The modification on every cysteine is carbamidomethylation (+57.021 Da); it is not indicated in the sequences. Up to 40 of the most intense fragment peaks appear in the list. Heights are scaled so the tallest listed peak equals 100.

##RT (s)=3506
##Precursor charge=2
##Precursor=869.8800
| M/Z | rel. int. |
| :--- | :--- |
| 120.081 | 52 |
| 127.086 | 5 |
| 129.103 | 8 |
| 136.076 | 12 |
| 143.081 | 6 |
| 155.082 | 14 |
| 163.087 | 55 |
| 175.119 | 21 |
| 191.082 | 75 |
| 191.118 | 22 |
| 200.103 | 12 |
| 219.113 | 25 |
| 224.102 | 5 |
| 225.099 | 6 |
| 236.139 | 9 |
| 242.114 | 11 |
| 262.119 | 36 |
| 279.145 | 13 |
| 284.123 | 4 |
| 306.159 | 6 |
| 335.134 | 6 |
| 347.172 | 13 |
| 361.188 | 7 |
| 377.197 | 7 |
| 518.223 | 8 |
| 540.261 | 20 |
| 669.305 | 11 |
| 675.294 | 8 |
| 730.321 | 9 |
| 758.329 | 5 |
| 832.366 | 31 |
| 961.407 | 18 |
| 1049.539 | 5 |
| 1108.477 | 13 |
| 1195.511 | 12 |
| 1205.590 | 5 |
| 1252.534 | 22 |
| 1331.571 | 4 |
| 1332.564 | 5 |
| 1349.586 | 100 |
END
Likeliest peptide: (+43.01)-FAQPGSFEYEYAMR
How sure: near certain
Other contenders: nothing close
Formula: C79H107N19O24S
Monoisotopic mass: 1737.7457 Da
Mass error: -0.1 ppm
Explained intensity: 81%
Bond coverage: 13 of 13
From protein: Non-POU domain-containing octamer-binding protein (NONO, Q15233)
Position in protein: 257-270
Species: Homo sapiens
Order not fixed by the main ion series: none
Ion assignments:
ion	m/z
F immonium	120.08
int PG-CO	127.09
Y immonium	136.08
int PG	155.08
a1	163.09
y1	175.12
b1	191.08
int AQ	200.10
int PGS-H2O	224.10
int PGS	242.11
b2	262.12
y2	306.16
y3	377.20
int PGSFE	518.22
y4	540.26
y5	669.31
y11++	675.29
y12-H2O++	730.32
y6	832.37
y7	961.41
y8	1108.48
y9	1195.51
y10	1252.53
y11-H2O	1331.57
y11-NH3	1332.56
y11	1349.59

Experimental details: Organism of origin: Homo sapiens. The sample: material: lung tissue; clinical group: lung squamous cell carcinoma tumor; method: label-free LC-MS/MS, Q Exactive, basic reversed-phase fractionation; fraction: bRPLC fraction 06. The peptides come from proteins digested with trypsin. Precursor fragmentation: HCD.